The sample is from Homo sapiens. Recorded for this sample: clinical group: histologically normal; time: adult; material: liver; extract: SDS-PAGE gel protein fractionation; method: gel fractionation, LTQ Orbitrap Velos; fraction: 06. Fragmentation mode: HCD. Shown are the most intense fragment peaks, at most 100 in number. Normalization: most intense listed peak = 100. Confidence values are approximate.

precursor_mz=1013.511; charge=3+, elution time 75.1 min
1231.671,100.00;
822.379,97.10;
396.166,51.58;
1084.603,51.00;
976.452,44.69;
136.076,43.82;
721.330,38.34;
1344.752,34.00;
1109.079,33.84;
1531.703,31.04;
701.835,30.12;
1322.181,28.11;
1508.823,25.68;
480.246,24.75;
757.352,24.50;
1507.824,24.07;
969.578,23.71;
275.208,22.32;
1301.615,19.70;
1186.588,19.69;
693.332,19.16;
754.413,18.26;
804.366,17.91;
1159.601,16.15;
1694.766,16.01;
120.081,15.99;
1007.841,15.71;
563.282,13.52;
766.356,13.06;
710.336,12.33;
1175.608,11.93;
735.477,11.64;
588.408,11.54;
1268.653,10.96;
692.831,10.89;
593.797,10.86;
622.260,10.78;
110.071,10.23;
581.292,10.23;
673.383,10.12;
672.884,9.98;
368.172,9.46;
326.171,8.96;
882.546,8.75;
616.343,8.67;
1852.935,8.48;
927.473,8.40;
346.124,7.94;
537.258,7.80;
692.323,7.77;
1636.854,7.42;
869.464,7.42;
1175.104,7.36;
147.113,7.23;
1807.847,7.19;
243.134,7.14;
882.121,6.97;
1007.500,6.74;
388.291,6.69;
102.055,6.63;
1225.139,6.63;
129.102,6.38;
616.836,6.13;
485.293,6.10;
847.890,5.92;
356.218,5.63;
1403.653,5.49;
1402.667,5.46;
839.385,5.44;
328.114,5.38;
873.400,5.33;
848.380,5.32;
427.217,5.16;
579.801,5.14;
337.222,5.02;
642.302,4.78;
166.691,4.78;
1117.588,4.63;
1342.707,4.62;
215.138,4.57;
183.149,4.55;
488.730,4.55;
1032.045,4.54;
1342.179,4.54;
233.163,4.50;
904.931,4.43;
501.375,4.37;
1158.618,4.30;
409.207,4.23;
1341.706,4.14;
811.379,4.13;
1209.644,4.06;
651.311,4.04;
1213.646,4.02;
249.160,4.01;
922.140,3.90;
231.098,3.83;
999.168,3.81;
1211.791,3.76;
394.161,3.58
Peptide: (pyro)-QFHPEVTPGPIDTEYLFDSFFSLIKK (high, 99%)
PTMs: cyclisation to pyroglutamate on the N-terminus | Molecular formula: C146H208N30O41 | From protein: Carbamoyl-phosphate synthase [ammonia], mitochondrial (CPS1, P31327) | Residues: 375-400 | Observed mass: 3037.511 Da | Residues the ladder does not order: Q1-F2, P4-E5, P8-G9
Identified fragments:
- 1231.671: y10
- 822.379: b7
- 396.166: b3
- 1084.603: y9
- 976.452: b9
- 136.076: immonium Y
- 721.330: b6
- 1344.752: y11
- 1109.079: y19²⁺
- 1531.703: b14
- 701.835: b13²⁺
- 1322.181: y23²⁺
- 1508.823: y12+i
- 480.246: int. PGPID
- 757.352: b14-H2O²⁺
- 1507.824: y12
- 969.578: y8
- 275.208: y2
- 1301.615: b12
- 1186.588: b11
- 693.332: a6
- 754.413: y12²⁺
- 804.366: b7-H2O
- 1159.601: y20²⁺
- 1694.766: b15
- 120.081: immonium F
- 1007.841: prec-NH3³⁺
- 766.356: b14²⁺
- 735.477: y6
- 588.408: y5
- 692.831: b13-H2O²⁺
- 593.797: b11²⁺
- 622.260: b5
- 110.071: immonium H
- 581.292: int. PEVTPG
- 673.383: y11²⁺+i
- 672.884: y11²⁺
- 368.172: a3
- 326.171: int. PEV
- 882.546: y7
- 616.343: y10²⁺
- 1852.935: y15
- 927.473: y24³⁺
- 346.124: int. DTE
- 537.258: b10²⁺
- 1636.854: y13
- 869.464: y14²⁺
- 147.113: y1
- 1807.847: b16
- 1007.500: prec-H2O³⁺
- 388.291: y3
- 102.055: immonium E
- 129.102: y1-H2O
- 485.293: y8²⁺
- 847.890: b15²⁺
- 1402.667: b13
- 328.114: int. DTE-H2O
- 427.217: int. PEVT
- 642.302: b12-H2O²⁺
- 488.730: b9²⁺
- 1032.045: y17²⁺
- 501.375: y4
- 651.311: b12²⁺
- 231.098: int. TE
- 394.161: int. TEY